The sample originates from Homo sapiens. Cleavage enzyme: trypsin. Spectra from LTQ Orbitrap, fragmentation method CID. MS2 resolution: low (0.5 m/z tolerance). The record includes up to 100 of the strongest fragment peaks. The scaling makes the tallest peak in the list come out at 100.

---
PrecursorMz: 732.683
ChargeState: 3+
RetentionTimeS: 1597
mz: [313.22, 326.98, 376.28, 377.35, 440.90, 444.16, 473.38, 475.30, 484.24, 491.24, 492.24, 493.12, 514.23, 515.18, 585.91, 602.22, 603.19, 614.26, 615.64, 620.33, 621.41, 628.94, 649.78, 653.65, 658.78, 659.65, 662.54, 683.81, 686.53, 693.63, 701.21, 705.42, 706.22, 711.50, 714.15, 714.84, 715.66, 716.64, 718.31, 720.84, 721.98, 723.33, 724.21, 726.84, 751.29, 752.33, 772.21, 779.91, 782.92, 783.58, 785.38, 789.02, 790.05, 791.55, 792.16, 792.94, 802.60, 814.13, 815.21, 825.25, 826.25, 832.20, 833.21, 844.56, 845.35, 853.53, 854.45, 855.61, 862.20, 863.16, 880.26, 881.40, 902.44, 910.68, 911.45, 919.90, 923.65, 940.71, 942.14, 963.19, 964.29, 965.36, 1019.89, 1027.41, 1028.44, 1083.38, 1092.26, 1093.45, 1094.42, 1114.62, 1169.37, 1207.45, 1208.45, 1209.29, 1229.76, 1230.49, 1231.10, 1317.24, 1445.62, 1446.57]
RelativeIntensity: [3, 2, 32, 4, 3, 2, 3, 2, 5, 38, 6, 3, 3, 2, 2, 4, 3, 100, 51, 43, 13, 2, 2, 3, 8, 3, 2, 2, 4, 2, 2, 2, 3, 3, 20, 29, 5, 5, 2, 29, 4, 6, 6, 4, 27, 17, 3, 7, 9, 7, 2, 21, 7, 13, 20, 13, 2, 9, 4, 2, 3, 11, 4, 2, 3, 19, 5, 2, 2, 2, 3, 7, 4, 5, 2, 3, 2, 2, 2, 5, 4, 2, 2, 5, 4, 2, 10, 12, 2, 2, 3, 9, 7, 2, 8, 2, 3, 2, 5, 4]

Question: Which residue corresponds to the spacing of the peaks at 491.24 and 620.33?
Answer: The step is 129.09; glutamate (E) has residue mass 129.04 and matches it.

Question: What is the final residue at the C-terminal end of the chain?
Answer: Lysine, written K.

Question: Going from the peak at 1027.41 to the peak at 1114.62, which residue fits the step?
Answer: That is a gap of 87.21, so it matches serine (S) (residue mass 87.03).

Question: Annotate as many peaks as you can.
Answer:
376.28,y(1)
491.24,y(2)
620.33,y(3)
751.29,y(4)
880.26,y(5)
1169.37,y(8)
628.94,y(9) 2+
792.16,y(12) 2+
444.16,b(2)
614.26,b(4)
711.50,b(5)
1027.41,b(8)
1114.62,b(9)
1229.76,b(10)
615.64,b(10) 2+
1445.62,b(12)
789.02,b(13) 2+
853.53,b(14) 2+
782.92,y(12)-H2O 2+
714.15,b(12)-H2O 2+
377.35,y(1) isotope
492.24,y(2) isotope
621.41,y(3) isotope
752.33,y(4) isotope
1446.57,b(12) isotope

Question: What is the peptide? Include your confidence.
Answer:
#1 (+229.16)-VDGIPNDSSDSEMEDK(+229.16) (confident, 99%)